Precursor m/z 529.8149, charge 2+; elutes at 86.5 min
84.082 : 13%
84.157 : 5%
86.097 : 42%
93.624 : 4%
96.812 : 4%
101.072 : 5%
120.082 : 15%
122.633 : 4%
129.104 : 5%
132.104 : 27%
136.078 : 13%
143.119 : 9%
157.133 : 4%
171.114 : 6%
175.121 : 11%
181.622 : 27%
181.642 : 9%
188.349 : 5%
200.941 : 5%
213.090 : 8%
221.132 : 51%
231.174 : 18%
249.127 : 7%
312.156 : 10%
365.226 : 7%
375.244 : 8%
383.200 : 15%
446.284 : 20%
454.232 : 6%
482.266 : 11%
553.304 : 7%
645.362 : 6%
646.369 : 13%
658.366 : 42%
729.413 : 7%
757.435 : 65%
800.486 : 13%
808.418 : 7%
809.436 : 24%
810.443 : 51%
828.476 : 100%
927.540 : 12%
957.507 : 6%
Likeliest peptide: KFVAPDVAVL (high, 99%)
Bonds covered: 6 of 9
Termini: one end was not made by the enzyme
Assigned peaks: immonium K-NH3 (84.082), immonium L/I (86.097), immonium F (120.082), y1 (132.104), int(VA-CO) (143.119), int(VA) (171.114), int(PD) (213.090), y2 (231.174), b3 (375.244), int(VAPD) (383.200), b4 (446.284), int(PDVAV) (482.266), b6 (658.366), b7 (757.435), b8 (828.476), b9 (927.540)

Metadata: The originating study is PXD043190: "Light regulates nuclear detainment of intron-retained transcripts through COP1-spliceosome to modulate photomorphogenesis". The sample under study is from Arabidopsis thaliana. Sample details: genotype: DCS1 overexpression (YFP tag); treatment: immunoprecipitation bait DCS1 (YFP tag). Proteins were subjected to digestion with trypsin. Fragmentation by HCD; spectra measured on Orbitrap Fusion.